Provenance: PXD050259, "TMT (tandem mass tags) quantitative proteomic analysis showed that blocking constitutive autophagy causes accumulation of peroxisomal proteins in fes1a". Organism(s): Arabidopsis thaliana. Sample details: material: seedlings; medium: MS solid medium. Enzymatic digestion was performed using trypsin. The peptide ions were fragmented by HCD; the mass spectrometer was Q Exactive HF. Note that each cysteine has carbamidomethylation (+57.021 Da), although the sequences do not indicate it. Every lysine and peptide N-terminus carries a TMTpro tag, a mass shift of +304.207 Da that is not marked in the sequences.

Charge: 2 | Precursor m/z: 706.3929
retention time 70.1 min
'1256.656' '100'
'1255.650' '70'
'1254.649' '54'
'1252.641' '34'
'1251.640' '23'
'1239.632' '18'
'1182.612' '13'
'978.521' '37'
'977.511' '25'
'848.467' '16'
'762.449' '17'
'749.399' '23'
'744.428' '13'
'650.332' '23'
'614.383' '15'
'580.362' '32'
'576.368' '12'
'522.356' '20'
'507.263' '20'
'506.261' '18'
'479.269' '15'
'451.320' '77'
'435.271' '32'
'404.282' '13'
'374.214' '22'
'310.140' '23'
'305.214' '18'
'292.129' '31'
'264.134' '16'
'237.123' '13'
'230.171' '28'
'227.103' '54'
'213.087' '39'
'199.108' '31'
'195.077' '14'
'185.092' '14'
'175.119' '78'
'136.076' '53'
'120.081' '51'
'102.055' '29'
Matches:
  ESEVVEFIR - 99%
Modifications: only the fixed ones
Theoretical neutral mass: 1410.7679 Da
Matched intensity: 28%
Cleavages seen: 6 of 8
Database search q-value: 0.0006
Ion assignments: 102.055 E immonium; 120.081 F immonium; 175.119 y1; 305.214 tag ion; 435.271 y3; 650.332 b3; 749.399 b4; 762.449 y6; 848.467 b5; 977.511 b6; 978.521 y8